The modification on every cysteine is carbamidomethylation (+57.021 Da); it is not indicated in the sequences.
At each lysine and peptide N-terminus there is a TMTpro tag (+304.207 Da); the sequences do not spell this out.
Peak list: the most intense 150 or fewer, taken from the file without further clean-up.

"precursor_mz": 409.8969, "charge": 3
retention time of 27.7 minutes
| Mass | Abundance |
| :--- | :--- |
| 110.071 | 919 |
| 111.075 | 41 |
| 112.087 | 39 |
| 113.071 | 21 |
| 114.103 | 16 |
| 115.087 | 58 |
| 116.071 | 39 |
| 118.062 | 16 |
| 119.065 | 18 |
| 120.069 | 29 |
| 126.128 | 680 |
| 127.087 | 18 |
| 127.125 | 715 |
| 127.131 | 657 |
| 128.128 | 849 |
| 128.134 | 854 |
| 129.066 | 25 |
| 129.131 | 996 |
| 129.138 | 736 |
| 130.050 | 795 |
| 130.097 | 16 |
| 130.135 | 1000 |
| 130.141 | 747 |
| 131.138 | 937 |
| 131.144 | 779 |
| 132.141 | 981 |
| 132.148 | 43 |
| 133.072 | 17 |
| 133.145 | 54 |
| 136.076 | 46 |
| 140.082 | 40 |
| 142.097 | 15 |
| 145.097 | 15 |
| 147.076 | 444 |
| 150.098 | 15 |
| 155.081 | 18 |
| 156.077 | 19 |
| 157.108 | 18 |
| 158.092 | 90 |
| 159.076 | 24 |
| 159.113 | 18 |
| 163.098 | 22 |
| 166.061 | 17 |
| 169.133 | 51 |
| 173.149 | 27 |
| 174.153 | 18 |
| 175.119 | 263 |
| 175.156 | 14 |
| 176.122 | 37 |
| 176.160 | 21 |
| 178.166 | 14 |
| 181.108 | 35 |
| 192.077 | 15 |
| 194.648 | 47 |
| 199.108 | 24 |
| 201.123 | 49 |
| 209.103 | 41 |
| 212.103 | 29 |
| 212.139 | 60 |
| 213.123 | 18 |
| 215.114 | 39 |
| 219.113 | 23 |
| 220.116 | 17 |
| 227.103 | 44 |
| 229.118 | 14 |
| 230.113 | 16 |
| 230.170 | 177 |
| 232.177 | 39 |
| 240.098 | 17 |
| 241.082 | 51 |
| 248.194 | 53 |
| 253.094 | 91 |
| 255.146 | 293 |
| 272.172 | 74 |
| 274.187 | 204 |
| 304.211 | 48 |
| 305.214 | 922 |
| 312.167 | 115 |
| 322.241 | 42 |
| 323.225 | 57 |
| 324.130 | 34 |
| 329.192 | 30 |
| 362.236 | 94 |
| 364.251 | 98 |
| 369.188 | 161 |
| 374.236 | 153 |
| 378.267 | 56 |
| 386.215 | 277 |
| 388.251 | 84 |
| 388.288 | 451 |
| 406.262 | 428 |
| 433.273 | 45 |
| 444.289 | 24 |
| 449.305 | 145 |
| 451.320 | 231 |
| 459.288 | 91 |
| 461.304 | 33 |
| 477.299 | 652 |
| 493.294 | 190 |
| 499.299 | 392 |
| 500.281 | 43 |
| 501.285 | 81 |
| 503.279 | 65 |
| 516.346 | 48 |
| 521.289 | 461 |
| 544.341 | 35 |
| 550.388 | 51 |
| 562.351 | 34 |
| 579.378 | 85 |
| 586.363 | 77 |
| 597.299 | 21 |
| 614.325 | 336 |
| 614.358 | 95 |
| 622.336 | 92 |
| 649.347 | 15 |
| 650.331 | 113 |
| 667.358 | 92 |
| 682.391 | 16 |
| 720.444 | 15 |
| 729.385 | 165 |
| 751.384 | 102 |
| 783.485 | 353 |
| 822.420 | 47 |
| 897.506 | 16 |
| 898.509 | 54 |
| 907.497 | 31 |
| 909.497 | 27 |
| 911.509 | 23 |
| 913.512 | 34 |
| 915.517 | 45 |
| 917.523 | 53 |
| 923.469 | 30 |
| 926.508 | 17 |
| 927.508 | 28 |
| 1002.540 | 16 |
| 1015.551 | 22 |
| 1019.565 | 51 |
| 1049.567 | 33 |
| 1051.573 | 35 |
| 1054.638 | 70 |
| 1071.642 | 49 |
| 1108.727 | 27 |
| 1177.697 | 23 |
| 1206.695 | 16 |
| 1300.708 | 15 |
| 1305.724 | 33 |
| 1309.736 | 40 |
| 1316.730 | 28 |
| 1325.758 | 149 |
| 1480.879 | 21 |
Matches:
- TAHDIGGPR | 99%
Theoretical neutral mass: 1226.6692 Da | Explained intensity: 70% | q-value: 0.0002 | Residues the ladder does not order: none
Ions assigned:
m/z 130.14: reporter
m/z 129.13: reporter
m/z 132.14: reporter
m/z 131.14: reporter
m/z 305.21: intact tag
m/z 110.07: imm H
m/z 128.13: reporter
m/z 128.13: reporter
m/z 131.14: reporter
m/z 130.14: reporter
m/z 129.14: reporter
m/z 127.13: reporter
m/z 126.13: reporter
m/z 127.13: reporter
m/z 477.30: b2
m/z 406.26: b1
m/z 499.30: y5
m/z 614.33: y6
m/z 255.15: y2-NH3
m/z 386.22: y4
m/z 175.12: y1
m/z 729.39: b4
m/z 369.19: y4-NH3
m/z 449.31: a2
m/z 312.17: y3-NH3
m/z 751.38: y7
m/z 614.36: b3
m/z 253.09: int(HD)
m/z 459.29: b2-H2O
m/z 158.09: y1-NH3
m/z 586.36: a3
m/z 272.17: y2
m/z 378.27: a1
m/z 133.15: reporter
m/z 201.12: int(DI-CO)
m/z 822.42: y8
m/z 132.15: reporter
m/z 111.08: imm H isotope
m/z 209.10: int(AH)
m/z 112.09: imm R-NH3
m/z 176.12: y1 isotope
m/z 181.11: int(AH-CO)
m/z 324.13: int(AHD)
m/z 329.19: y3
m/z 212.10: int(GGP)
m/z 597.30: y6-NH3
m/z 157.11: y1-H2O
m/z 155.08: int(GP)
m/z 127.09: int(GP-CO)
m/z 229.12: int(DI)

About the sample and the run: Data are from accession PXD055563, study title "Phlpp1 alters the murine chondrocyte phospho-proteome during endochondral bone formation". The sample was prepared from Mus musculus. The digest was prepared with trypsin. Measurements were performed with Orbitrap Fusion Lumos as the instrument.